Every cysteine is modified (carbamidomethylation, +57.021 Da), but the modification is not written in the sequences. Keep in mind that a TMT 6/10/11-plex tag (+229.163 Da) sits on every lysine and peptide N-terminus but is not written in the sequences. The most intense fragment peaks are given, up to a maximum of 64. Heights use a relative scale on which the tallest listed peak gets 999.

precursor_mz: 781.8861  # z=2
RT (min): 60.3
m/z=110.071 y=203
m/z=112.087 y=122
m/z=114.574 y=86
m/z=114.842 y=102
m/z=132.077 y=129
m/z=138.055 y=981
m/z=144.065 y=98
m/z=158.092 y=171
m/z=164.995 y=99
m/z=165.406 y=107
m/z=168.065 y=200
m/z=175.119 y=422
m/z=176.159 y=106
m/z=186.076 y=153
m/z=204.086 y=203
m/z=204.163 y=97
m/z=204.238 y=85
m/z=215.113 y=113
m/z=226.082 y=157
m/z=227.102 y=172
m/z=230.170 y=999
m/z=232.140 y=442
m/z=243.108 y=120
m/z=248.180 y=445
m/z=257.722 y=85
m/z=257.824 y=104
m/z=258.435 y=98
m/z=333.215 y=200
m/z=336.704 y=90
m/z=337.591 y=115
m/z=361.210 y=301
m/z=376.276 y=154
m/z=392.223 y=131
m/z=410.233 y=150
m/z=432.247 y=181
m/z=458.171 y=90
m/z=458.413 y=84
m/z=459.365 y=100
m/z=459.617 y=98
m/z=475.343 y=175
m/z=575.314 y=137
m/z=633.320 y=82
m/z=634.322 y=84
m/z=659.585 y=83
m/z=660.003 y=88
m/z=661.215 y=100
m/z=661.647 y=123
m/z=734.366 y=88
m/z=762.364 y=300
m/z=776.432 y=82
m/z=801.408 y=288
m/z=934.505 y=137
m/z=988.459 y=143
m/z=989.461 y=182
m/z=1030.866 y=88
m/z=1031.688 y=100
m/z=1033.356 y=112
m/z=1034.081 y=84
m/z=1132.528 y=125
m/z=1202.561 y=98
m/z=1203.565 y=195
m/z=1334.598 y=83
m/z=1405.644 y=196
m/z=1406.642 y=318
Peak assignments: y1 (175.12), y2 (232.14), y5 (575.31), y7 (801.41), y11 (1202.56), b1 (361.21), b2 (432.25), b4 (633.32), b5 (762.36), b7 (988.46), y1-NH3 (158.09), y2-NH3 (215.11), a1 (333.22), a5 (734.37), immonium R-NH3 (112.09), cleaved tag (230.17)
Ranked matches:
1. MASNEPEITEGR [very strong, 99%]
Molecular formula: C61[13C]4H108N17[15N]O24S; Calculated mass: 1561.7609 Da; Intensity explained: 36%; Bonds covered: 7 of 11; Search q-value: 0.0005

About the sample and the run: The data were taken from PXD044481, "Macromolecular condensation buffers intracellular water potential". The sample derives from Mus musculus. Proteins were digested with trypsin. These are HCD spectra acquired on Q Exactive.